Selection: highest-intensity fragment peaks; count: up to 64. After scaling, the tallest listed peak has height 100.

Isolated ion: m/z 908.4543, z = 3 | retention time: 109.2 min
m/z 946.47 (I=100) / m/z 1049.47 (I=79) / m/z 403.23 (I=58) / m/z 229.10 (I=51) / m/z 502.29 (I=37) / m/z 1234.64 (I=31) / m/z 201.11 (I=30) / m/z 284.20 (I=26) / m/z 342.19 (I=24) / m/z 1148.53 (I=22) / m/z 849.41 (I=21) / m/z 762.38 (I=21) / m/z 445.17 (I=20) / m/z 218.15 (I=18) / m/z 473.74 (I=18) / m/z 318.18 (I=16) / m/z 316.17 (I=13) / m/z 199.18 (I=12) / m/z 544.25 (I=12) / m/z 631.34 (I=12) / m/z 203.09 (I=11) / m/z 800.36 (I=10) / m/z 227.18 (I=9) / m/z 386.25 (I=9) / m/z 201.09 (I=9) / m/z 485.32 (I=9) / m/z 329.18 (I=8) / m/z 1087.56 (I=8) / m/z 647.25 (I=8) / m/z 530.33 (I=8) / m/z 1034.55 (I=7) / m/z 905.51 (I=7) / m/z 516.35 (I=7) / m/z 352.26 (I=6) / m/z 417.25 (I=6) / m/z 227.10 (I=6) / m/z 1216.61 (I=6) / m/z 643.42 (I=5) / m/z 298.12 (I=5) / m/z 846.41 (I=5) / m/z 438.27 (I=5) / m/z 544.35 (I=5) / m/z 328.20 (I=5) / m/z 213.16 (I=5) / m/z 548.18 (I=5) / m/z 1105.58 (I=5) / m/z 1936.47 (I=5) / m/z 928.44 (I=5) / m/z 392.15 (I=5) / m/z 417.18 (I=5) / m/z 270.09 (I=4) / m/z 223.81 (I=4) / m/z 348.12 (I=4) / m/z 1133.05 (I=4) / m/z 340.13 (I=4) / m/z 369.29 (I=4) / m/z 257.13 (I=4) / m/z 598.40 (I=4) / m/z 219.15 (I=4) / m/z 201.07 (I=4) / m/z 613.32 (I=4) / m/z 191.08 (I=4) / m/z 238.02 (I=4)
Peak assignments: 218.15 (y2); 403.23 (y4); 502.29 (y5); 631.34 (y6); 316.17 (y6²⁺); 762.38 (y7); 849.41 (y8); 946.47 (y9); 473.74 (y9²⁺); 1049.47 (y10); 1148.53 (y11); 227.18 (b2); 284.20 (b3); 544.35 (b5); 643.42 (b6); 905.51 (b8); 1034.55 (b9); 1105.58 (b10); 1234.64 (b11); 328.20 (y3-H2O); 329.18 (y3-NH3); 613.32 (y6-H2O); 928.44 (y9-H2O); 1216.61 (b11-H2O); 199.18 (a2); 516.35 (a5); 201.07 (internal-CP); 201.09 (internal-EA); 201.11 (internal-PM-CO); 203.09 (internal-VC); 213.16 (internal-LV); 227.10 (internal-EP); 229.10 (internal-PM); 257.13 (internal-GQA); 318.18 (internal-GLF); 342.19 (internal-PML); 348.12 (internal-SME); 417.18 (internal-MEVG); 417.25 (internal-GLFV); 445.17 (internal-PSME)
Sequence: LLGLFVFDEAEPMLVCPSMEVGQAK
Chance of being right: 99%
Runners-up: n/a
PTMs: none | Elemental formula: C123H195N27O36S3 | Matched intensity: 84% | Source protein: Xaa-Pro dipeptidase (BG04_832, A0A0B6AGJ7) | Residues: 42-66 | Order not fixed by the main ion series: L4-F5, F7-D8, P12-L14, G22-Q23, A24-K25

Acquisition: Sample source (organism): Priestia megaterium NBRC 15308 = ATCC 14581. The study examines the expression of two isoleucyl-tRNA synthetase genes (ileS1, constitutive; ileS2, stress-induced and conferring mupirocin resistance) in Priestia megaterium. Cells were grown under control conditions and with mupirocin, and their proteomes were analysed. Sample conditions: strain: NBRC 15308 (ATCC 14581). Cleaved with trypsin. The mass spectrometer was Q Exactive.